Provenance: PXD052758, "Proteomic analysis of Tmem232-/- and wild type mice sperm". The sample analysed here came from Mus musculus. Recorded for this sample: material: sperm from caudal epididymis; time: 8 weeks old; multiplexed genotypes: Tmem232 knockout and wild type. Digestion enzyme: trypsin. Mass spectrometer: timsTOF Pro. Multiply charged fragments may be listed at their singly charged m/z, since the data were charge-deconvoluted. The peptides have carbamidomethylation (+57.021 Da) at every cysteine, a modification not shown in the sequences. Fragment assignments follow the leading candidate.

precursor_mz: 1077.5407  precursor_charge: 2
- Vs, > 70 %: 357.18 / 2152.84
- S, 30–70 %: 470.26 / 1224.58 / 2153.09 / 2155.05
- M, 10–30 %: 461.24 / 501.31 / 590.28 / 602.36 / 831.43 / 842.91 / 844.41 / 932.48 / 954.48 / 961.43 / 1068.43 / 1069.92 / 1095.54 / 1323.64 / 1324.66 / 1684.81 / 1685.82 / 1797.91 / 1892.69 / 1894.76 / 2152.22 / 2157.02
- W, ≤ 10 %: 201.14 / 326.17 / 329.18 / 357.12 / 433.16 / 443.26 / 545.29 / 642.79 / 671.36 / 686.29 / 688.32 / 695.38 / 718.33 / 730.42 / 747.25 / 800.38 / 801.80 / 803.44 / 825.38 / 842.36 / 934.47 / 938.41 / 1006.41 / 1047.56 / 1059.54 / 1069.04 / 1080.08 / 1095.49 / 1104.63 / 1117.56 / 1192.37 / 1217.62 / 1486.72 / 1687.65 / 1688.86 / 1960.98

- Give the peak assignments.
  m/z 329.18: a3
m/z 357.18: b3
m/z 461.24: int(PTYV)
m/z 470.26: b4
m/z 501.31: y4
m/z 590.28: int(PTYVE)
m/z 602.36: y5
m/z 730.42: y6
m/z 831.43: b7
m/z 842.91: y14++
m/z 932.48: y8
m/z 954.48: y16-H2O++
m/z 1059.54: b9
m/z 1069.04: precursor-NH3++
m/z 1095.54: y9
m/z 1224.58: y10
m/z 1323.64: y11
m/z 1486.72: y12
m/z 1684.81: y14
m/z 1685.82: y14 iso1
m/z 1797.91: y15

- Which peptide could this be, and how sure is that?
  VEQIPTYVEYSDQTNVLR, probability 0.99

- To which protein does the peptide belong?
  Phospholipase B-like 1 (Plbd1, Q8VCI0), residues 378 to 395.

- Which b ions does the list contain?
  b3, b4, b7 and b9.

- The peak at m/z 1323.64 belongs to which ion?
  The peak at m/z 1323.64 is the ion y11, which here means the last 11 residues (VEYSDQTNVLR), charge 1+.